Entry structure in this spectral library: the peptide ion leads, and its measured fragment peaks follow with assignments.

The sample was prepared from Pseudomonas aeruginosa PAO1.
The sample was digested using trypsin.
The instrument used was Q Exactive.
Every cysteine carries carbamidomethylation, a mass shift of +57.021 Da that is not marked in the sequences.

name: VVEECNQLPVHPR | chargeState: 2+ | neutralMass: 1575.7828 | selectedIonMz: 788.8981
      m/z     Abund     label
  171.149      30.2        a2
  175.120       5.9        y1
  199.144      13.3        b2
  272.171      70.7        y2
  328.185       7.6        b3
  403.140       9.6 internal CNQ
  409.231      34.9        y3
  481.712       9.0
  605.350     100.0        y5
  718.431      11.2        y6
  960.541      14.9        y8
 1120.550      11.3        y9
 1232.600      10.8   y10-NH3
Confidence: 99%